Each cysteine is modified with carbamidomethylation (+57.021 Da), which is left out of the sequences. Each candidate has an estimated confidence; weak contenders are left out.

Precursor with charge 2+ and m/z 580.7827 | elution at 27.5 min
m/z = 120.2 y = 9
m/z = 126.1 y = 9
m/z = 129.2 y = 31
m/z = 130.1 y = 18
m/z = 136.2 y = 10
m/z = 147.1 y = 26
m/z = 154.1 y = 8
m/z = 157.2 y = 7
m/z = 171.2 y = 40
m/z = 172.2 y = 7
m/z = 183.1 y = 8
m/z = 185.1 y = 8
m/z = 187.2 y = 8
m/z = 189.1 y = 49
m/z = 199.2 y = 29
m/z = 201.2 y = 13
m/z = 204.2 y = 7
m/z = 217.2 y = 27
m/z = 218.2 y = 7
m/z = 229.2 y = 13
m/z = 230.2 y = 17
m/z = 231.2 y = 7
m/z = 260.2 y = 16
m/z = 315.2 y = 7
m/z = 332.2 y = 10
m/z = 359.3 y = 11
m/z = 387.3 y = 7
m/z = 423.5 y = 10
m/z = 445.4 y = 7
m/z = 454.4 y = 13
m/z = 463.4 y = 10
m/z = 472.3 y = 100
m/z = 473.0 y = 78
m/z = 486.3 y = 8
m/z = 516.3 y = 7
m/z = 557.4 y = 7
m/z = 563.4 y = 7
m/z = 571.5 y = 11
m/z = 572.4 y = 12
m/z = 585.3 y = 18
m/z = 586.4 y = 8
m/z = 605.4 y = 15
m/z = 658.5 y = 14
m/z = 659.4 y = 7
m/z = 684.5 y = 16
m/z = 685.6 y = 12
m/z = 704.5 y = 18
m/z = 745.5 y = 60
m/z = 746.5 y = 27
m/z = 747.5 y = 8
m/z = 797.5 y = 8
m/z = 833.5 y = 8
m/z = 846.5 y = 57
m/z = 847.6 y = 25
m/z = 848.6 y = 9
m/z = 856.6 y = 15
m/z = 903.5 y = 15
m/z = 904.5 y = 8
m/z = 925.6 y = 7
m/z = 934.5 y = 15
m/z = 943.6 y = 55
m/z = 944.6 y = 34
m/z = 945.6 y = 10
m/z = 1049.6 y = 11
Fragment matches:
147.1	y1 +K
423.5	y7++
944.6	y8 +V
473.0	y8++
516.3	y9++ +S
217.2	b2 +ES
943.6	b8
472.3	b8++
129.2	y1-H2O
201.2	y2-NH3
199.2	b2-H2O
925.6	b8-H2O
189.1	a2
120.2	imm F
945.6	y8 isotope
Possible identities:
1. ESVHFDDLAK (0.90)
Formula: C51H77N13O18
Theoretical neutral mass: 1159.5510 Da
Error: -0.1 ppm
Intensity explained: 42%
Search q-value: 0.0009
Precursor neutral mass: 1159.551 Da
Order not shown by the fragments: H4-L8

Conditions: The sample derives from Exaiptasia diaphana. Sample conditions: material: host tissue fraction (symbionts removed). Peptides were produced with trypsin as the protease. The fragmentation method was HCD, and the measurements were made on Orbitrap Fusion Lumos. The fragment scans are low resolution (about ±0.5 m/z).